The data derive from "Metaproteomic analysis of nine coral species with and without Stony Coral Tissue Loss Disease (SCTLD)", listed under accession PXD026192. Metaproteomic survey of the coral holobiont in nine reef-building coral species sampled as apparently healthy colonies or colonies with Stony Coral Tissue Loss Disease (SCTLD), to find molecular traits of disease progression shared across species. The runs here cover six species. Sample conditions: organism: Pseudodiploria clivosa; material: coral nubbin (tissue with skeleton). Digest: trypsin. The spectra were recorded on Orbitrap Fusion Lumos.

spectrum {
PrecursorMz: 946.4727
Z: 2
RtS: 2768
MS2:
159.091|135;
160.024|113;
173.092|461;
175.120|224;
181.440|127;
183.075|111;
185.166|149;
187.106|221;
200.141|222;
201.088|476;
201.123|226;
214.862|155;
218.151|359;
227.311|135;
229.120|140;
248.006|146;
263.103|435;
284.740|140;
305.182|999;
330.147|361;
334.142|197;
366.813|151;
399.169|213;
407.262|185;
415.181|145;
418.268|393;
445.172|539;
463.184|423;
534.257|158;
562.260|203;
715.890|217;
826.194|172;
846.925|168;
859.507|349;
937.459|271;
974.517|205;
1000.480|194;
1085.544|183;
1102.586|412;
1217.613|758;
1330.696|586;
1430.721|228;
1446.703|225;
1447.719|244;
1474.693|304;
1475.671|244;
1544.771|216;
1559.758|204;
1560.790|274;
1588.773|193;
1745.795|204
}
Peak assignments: 218.151 is y2 +AK; 305.182 is y3 +S; 418.268 is y4 +I; 859.507 is y8; 974.517 is y9 +D; 1102.586 is y10 +Q; 1217.613 is y11 +D; 1330.696 is y12 +I; 201.088 is b2 +EA; 463.184 is b4 +FN(deam); 562.260 is b5 +V; 1474.693 is b13; 200.141 is y2-H2O; 201.123 is y2-NH3; 183.075 is b2-H2O; 330.147 is b3-H2O; 445.172 is b4-H2O; 173.092 is a2; 534.257 is a5; 937.459 is prec-H2O²⁺; 229.120 is internal-ID; 263.103 is internal-FN(deam); 334.142 is internal-AFN(deam)
Suggested sequence: EAFN(deam)VIDQDRDGIISAK
Certainty: very strong
Modified residues: deamidation on N4 | Molecular formula: C81H130N22O30 | Theoretical neutral mass: 1890.9323 Da | Neutral mass: 1890.931 Da | Order taken from the database: E1-A2, F3-N4, R10-I13, A16-K17